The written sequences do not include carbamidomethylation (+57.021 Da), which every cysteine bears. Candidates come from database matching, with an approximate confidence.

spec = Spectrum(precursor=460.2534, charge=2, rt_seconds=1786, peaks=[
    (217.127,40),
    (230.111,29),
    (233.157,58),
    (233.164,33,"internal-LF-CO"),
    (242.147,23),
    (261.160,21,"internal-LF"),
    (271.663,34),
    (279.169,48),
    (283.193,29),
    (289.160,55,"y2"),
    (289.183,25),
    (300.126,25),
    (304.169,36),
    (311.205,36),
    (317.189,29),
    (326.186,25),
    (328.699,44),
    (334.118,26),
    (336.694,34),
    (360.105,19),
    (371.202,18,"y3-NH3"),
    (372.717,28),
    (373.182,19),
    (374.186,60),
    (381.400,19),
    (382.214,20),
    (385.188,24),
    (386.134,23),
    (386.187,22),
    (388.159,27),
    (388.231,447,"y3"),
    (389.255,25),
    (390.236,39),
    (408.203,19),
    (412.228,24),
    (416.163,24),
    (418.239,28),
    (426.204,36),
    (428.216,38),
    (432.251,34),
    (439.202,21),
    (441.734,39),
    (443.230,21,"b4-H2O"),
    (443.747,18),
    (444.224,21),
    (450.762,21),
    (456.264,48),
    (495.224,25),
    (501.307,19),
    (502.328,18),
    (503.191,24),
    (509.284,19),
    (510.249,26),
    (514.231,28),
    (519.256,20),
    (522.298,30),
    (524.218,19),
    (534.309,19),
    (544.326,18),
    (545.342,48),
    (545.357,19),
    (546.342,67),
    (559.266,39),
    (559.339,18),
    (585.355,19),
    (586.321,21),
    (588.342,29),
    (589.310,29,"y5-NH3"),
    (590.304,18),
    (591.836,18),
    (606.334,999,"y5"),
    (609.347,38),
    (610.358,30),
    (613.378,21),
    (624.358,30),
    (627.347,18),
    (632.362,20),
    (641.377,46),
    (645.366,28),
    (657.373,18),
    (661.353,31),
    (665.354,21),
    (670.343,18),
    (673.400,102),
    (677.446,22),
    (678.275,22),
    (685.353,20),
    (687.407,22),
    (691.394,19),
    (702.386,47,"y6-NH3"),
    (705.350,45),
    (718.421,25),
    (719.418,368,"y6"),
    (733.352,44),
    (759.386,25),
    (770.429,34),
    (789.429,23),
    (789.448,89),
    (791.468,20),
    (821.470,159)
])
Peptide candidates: {"EALFAVNR": "60%"}

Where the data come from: Source organism: Caulobacter vibrioides NA1000. Sample conditions: strain: NA1000; medium: PYE. Enzyme used for proteolysis: trypsin. The spectra were recorded on timsTOF Pro.